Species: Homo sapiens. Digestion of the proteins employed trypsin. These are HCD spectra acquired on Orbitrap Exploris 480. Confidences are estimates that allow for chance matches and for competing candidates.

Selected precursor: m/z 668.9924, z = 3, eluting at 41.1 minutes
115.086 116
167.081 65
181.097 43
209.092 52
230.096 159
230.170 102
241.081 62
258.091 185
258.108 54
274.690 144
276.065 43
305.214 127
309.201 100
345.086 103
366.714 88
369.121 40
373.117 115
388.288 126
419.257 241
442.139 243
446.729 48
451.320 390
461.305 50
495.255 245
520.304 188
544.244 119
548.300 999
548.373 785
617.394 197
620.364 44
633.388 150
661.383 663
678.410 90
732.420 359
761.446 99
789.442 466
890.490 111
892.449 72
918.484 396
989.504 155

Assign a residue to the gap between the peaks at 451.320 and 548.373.
For a gap of 97.053, the match is proline (P), with residue mass 97.053.

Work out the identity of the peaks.
PC[Carbamidomethyl]-CO internal = 230.096 | PC[Carbamidomethyl] internal = 258.091 | QE internal = 258.108 | y2++ = 274.690 | C[Carbamidomethyl]D internal = 276.065 | intact tag = 305.214 | y3-H3PO4++ = 309.201 | y4-H3PO4++ = 366.714 | PC[Carbamidomethyl]D internal = 373.117 | b1 = 419.257 | y5-H3PO4++ = 446.729 | y1 = 451.320 | y6-H3PO4++ = 495.255 | a2 = 520.304 | y6++ = 544.244 | b2 = 548.300 | y2 = 548.373 | y3-H3PO4 = 617.394 | a3 = 633.388 | b3 = 661.383 | y4-H3PO4 = 732.420 | a4 = 761.446 | b4 = 789.442 | a5 = 890.490 | y5-H3PO4 = 892.449 | b5 = 918.484 | y6-H3PO4 = 989.504

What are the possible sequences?
[TMTpro]-NELQEPC[Carbamidomethyl]DS[Phospho]PK[TMTpro]
Chance of being right: 99%

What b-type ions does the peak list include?
b1, b2, b3, b4 and b5.

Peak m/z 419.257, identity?
The ion at m/z 419.257 is b1, corresponding to the first residue (N), charge 1+.